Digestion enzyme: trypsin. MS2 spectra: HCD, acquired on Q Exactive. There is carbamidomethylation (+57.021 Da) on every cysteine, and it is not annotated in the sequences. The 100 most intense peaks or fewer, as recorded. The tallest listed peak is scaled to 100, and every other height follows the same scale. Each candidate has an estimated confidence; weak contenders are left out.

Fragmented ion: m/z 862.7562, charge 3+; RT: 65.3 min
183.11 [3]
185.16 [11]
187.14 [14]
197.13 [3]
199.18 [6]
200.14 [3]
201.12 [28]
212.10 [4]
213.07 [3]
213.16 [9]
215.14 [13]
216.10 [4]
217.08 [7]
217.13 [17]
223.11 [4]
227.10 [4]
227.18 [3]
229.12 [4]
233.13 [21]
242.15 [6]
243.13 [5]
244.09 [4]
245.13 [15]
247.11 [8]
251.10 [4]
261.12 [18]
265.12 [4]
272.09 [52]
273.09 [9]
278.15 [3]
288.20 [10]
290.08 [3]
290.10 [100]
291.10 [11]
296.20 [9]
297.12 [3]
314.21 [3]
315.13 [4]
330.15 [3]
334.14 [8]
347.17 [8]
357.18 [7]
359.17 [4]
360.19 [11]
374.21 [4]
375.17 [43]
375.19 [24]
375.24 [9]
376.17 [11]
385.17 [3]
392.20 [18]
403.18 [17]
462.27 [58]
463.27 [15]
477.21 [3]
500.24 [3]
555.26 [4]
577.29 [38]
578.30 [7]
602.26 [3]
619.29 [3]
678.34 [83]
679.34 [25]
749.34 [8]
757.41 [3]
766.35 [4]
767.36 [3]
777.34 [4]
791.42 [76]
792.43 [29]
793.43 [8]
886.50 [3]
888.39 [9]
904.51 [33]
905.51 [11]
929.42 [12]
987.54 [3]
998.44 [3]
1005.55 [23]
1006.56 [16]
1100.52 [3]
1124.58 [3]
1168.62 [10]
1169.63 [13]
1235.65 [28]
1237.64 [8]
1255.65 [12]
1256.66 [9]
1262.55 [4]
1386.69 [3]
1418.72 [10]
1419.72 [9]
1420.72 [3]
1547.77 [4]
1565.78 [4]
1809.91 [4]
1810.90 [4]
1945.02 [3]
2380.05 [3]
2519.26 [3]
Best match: SSDIPYNPFFYSYTLLTDSSIR
Confidence: firm
Precursor mass error: +5.5 ppm
Share of listed intensity explained: 84%
Bonds covered: 16 of 21
Order not shown by the fragments: S1-D3, Y6-N7, P8-F9, I21-R22
Fragment ions: internal SI-H2O (183.11) | internal TL-CO (187.14) | internal TL-H2O (197.13) | internal LL-CO (199.18) | internal SI (201.12) | internal NP (212.10) | internal TL (215.14) | internal TD (217.08) | internal PF-CO (217.13) | internal YS-CO (223.11) | internal LL (227.18) | internal DI (229.12) | internal PY-CO (233.13) | internal PF (245.13) | internal YT-H2O (247.11) | internal YS (251.10) | internal PY (261.12) | internal YT (265.12) | b3-H2O (272.09) | b3-H2O isotope (273.09) | y2 (288.20) | b3 (290.10) | b3 isotope (291.10) | internal NPF (359.17) | internal IPY (374.21) | internal PYN (375.17) | a4 (375.19) | y3 (375.24) | internal PYN isotope (376.17) | b4-H2O (385.17) | internal PFF (392.20) | b4 (403.18) | y4 (462.27) | y4 isotope (463.27) | b5 (500.24) | internal PFFY (555.26) | y5 (577.29) | y5 isotope (578.30) | internal PYNPF (619.29) | y6 (678.34) | y6 isotope (679.34) | internal PYNPFF (766.35) | internal PYNPFF isotope (767.36) | b7 (777.34) | y7 (791.42) | y7 isotope (792.43) | y7 2nd isotope (793.43) | y8-H2O (886.50) | y8 (904.51) | y8 isotope (905.51) | y9-H2O (987.54) | y9 (1005.55) | y9 isotope (1006.56) | y10 (1168.62) | y10 isotope (1169.63) | y11-H2O (1237.64) | y11 (1255.65) | y11 isotope (1256.66) | y12 (1418.72) | y12 isotope (1419.72) | y12 2nd isotope (1420.72) | y13-H2O (1547.77) | y13 (1565.78) | y15 (1809.91) | y15 isotope (1810.90)